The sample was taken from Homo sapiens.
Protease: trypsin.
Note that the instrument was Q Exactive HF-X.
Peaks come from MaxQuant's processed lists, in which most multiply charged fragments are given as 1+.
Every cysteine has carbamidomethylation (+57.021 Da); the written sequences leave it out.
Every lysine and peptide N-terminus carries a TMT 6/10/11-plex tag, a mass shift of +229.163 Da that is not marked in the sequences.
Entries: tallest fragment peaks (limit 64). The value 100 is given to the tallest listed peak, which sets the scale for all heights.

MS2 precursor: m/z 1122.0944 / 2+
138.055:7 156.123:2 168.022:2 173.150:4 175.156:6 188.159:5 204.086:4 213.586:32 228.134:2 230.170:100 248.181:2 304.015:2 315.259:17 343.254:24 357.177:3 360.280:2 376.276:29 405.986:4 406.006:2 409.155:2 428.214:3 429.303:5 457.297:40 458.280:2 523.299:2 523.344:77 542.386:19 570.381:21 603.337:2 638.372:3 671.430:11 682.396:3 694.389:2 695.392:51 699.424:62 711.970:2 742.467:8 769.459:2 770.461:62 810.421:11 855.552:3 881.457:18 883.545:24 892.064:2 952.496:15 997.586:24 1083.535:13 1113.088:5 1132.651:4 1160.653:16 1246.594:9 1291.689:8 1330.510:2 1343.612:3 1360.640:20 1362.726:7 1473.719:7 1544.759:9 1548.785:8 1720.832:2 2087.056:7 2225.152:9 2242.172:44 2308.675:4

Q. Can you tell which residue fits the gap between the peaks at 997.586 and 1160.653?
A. The residue matching the gap of 163.067 is tyrosine (Y), residue mass 163.063.

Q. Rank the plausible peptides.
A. LNLEAINYMAADGDFK, very high, 99%

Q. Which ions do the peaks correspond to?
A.
  376.276 y1+
  523.344 y2+
  638.372 y3+
  695.392 y4+
  810.421 y5+
  881.457 y6+
  952.496 y7+
  1083.535 y8+
  1246.594 y9+
  1360.640 y10+
  1473.719 y11+
  1544.759 y12+
  343.254 b1+
  457.297 b2+
  570.381 b3+
  699.424 b4+
  770.461 b5+
  883.545 b6+
  997.586 b7+
  1160.653 b8+
  1291.689 b9+
  1362.726 b10+
  1548.785 b12+
  1720.832 b14+
  1343.612 y10-NH3+
  682.396 b4-NH3+
  315.259 a1+
  429.303 a2+
  542.386 a3+
  671.430 a4+
  742.467 a5+
  855.552 a6+
  1132.651 a8+
  1113.088 p-H2O++
  228.134 internal NL
  357.177 internal NLE
  409.155 internal NYM
  428.214 internal NLEA
  230.170 intact tag

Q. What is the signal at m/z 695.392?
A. m/z 695.392 = y4+; the last 4 residues (GDFK), charge 1+.